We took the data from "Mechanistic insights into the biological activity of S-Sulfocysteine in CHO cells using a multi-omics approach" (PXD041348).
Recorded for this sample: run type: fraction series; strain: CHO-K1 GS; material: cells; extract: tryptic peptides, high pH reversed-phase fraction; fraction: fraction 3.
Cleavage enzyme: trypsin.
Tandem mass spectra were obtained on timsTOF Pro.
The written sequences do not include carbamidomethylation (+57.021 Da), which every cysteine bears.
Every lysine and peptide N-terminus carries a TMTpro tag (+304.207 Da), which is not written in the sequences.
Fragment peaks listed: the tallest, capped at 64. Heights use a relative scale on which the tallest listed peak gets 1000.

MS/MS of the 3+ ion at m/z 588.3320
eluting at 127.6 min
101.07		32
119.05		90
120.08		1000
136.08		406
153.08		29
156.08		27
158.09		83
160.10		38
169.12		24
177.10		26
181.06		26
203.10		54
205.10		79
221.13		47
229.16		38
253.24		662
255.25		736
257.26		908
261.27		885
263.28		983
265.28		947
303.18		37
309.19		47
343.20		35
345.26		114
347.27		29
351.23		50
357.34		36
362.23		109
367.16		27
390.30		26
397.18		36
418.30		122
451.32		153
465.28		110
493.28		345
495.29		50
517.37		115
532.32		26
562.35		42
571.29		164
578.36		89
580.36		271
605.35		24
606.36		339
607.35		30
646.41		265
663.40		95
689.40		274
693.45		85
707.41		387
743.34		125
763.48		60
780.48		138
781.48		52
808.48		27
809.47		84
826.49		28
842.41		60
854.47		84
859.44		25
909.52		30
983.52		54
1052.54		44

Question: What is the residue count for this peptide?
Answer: 10 residues.

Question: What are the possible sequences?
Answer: GMITFESLEK, probability 99%

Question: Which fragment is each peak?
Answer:
120.08,immonium F
362.23,b1
451.32,y1
465.28,a2
493.28,b2
562.35,y2-H2O
578.36,a3
580.36,y2
606.36,b3
689.40,b4-H2O
693.45,y3
707.41,b4
780.48,y4
854.47,b5
909.52,y5
983.52,b6
1052.54,b7-H2O
Probable second peptide in the scan: IVEYLVGDGPQNR, charge 3, m/z 588.65; its peaks: b2 517.37, y5 571.29, b3 646.41, y7 743.34, b4 809.47, y8 842.41